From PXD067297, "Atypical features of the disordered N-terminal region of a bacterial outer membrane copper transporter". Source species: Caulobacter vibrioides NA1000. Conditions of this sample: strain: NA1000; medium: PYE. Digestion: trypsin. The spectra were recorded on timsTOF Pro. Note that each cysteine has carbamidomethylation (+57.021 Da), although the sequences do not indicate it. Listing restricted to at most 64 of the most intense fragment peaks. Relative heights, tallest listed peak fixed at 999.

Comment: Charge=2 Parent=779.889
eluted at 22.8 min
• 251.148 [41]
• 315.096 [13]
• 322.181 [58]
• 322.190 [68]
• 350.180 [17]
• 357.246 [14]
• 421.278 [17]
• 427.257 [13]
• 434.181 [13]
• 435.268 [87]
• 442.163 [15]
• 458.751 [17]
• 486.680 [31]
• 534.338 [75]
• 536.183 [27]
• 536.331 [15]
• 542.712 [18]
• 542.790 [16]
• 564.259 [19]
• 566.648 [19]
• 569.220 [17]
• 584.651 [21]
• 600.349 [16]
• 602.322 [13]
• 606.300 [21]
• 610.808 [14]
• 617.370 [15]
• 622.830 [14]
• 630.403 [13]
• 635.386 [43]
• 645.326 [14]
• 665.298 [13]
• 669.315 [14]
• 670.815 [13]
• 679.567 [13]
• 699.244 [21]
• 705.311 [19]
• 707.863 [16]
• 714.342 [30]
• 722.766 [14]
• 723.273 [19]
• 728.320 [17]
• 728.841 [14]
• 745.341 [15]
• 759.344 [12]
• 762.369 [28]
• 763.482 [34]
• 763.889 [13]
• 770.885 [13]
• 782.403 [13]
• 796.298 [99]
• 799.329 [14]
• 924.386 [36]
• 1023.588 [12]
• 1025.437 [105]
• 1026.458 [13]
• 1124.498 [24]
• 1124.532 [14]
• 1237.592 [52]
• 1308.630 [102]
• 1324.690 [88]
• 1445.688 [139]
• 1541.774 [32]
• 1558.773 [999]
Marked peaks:
  251.148 b2+
  322.190 b3+
  435.268 b4+
  534.338 b5+
  536.183 y5+
  617.370 b6-H2O+
  635.386 b6+
  699.244 y6+
  714.342 y13-H2O++
  763.482 b7+
  770.885 precursor-H2O++
  796.298 y7+
  924.386 y8+
  1023.588 b9+
  1025.437 y9+
  1124.498 y10+
  1237.592 y11+
  1308.630 y12+
  1324.690 b12+
  1445.688 y13+
  1558.773 precursor+
Peptide matches:
#1 LHAIVTKPYGEDSE | almost certain
Monoisotopic mass: 1557.7675 Da | Matched intensity: 74% | Cleavages seen: 10 of 13 | Precursor neutral mass: 1557.763 Da | Specificity: one end was not made by the enzyme | Order taken from the database: G10-D12, S13-E14